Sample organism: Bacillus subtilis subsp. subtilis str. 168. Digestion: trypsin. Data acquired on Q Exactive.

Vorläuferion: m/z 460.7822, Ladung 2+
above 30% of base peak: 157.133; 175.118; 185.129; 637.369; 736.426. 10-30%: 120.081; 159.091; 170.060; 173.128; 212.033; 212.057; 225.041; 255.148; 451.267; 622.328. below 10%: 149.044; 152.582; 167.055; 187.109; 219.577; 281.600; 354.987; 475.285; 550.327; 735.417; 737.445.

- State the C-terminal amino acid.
  Arginine, i.e. R.

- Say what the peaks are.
  - y1, 175.118
- y3, 451.267
- y4, 550.327
- y5, 637.369
- y6, 736.426
- b2, 185.129
- a2, 157.133
- VS internal, 187.109

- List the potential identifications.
  ALVSVIYR [0.99]

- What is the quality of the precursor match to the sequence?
  The theoretical value, m/z 460.7818, yields a relative error of +0.8 ppm.

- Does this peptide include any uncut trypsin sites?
  None were missed.

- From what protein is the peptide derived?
  Gamma-glutamyl phosphate reductase (proA, P39821), residues 156 to 163.

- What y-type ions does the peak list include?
  y1, y3, y4, y5 and y6.